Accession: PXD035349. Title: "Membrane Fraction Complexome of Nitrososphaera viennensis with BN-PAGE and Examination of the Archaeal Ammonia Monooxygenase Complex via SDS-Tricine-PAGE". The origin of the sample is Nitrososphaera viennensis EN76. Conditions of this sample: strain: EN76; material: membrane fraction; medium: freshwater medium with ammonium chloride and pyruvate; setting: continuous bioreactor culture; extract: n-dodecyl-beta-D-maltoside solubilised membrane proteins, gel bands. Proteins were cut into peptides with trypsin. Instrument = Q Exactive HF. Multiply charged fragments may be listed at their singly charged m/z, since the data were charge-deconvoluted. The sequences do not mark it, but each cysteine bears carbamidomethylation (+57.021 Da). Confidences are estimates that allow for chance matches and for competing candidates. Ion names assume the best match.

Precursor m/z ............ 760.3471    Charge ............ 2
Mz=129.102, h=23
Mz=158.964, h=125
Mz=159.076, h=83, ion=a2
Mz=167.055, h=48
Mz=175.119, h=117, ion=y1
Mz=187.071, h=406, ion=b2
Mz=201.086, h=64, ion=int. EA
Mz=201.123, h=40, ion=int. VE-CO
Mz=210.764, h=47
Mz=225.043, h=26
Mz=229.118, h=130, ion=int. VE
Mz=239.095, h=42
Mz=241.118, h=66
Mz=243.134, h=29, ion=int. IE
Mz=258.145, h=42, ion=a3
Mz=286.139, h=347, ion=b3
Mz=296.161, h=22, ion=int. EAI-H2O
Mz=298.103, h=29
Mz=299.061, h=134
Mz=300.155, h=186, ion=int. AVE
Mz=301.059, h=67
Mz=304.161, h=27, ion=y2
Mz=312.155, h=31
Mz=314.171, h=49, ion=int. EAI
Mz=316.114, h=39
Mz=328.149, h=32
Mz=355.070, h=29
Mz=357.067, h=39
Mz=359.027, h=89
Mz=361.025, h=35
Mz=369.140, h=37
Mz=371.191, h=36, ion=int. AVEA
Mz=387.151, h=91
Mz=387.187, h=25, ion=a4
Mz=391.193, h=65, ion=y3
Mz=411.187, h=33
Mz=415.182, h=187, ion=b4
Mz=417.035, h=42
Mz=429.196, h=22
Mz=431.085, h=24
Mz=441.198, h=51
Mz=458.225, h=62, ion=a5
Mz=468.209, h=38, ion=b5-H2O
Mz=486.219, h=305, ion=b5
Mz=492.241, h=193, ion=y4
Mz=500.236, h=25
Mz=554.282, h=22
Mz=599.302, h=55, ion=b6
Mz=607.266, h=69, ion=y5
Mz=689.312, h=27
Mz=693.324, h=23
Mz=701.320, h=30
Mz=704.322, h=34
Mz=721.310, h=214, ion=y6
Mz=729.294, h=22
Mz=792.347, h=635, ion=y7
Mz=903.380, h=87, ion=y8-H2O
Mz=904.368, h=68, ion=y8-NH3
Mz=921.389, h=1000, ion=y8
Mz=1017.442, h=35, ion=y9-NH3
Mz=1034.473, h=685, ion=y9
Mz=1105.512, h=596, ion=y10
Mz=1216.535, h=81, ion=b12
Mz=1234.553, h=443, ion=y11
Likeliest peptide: DAVEAIEANDTSER, 99%
Elemental formula: C60H98N18O28; Theoretical neutral mass: 1518.6798 Da; Explained intensity: 82%; Protein: Putative digeranylgeranylglycerophospholipid reductase (NVIE_012510, A0A060HFV5); Location: 347-360; Species: Nitrososphaera viennensis; Neutral mass: 1518.680 Da